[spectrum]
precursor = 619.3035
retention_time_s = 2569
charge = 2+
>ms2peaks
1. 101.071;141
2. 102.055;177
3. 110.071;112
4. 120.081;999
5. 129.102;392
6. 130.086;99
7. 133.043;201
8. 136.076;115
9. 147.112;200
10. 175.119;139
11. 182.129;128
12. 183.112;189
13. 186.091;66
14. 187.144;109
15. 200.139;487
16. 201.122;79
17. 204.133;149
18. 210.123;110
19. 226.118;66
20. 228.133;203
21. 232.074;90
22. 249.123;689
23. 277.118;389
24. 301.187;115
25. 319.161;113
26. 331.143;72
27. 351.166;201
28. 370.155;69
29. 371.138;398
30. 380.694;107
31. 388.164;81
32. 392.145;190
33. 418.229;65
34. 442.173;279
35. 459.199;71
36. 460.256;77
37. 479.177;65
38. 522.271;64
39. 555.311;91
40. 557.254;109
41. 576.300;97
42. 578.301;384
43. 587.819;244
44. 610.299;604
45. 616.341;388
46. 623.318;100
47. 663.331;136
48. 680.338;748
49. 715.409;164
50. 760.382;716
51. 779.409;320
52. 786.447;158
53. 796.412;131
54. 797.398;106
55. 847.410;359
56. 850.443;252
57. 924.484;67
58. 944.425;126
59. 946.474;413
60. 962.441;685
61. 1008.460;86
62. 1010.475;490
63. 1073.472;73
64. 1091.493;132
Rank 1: QVC(cam)AVGTTVM(ox)R 99%
Modified residues: carbamidomethylation on C3 and oxidation on M10 | Calculated monoisotopic mass: 1236.5955 Da | Explained intensity: 41% | Backbone bonds with an ion: 7 of 10 | Protein's organism: Bacteroides intestinalis | Neutral mass: 1236.592 Da
Assignments:
| m/z | ion |
|---|---|
| 101.071 | a1 |
| 133.043 | immonium C(cam) |
| 175.119 | y1 |
| 200.139 | a2 |
| 210.123 | b2-H2O |
| 228.133 | b2 |
| 331.143 | internal VC(cam)A |
| 370.155 | b3-H2O |
| 371.138 | b3-NH3 |
| 388.164 | b3 |
| 442.173 | b4-NH3 |
| 459.199 | b4 |
| 522.271 | y4 |
| 610.299 | parent-H2O 2+ |
| 616.341 | y6-CH4SO |
| 623.318 | y5 |
| 680.338 | y6 |
| 715.409 | y7-CH4SO |
| 779.409 | y7 |
| 786.447 | y8-CH4SO |
| 850.443 | y8 |
| 946.474 | y9-CH4SO |
| 1010.475 | y9 |

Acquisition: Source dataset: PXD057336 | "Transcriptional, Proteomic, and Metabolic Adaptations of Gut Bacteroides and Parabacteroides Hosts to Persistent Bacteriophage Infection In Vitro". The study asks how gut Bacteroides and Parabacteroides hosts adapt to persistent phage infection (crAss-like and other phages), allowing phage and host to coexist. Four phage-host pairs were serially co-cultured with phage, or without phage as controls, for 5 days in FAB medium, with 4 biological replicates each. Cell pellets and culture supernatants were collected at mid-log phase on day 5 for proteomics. The digestion used trypsin. Mass spectrometer Orbitrap Exploris 480, fragmentation HCD.